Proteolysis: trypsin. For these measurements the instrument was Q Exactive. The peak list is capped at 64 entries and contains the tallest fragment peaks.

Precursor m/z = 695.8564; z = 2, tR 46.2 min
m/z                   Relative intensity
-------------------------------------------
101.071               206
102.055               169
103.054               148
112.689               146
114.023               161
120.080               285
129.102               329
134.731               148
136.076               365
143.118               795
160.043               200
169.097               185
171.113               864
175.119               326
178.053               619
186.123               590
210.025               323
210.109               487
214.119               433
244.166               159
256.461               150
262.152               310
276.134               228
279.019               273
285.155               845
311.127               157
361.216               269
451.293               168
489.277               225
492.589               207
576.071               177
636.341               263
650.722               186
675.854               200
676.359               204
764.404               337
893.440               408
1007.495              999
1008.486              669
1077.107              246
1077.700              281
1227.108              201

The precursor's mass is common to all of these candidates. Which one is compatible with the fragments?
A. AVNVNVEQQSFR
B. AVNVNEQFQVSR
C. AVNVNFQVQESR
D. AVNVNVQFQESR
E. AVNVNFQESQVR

Choice B, AVNVNEQFQVSR. Matches (b and y ions) = 5 for A, 10 for B, 6 for C, 6 for D and 6 for E.

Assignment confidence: 99%
Matched peaks: y1 (175.119) | y2 (262.152) | y3 (361.216) | y4 (489.277) | y5 (636.341) | y6 (764.404) | y7 (893.440) | y8 (1007.495) | b2 (171.113) | b3 (285.155) | a2 (143.118) | int VN-CO (186.123) | int VN (214.119) | int QF (276.134) | immonium Q (101.071) | immonium E (102.055) | immonium F (120.080)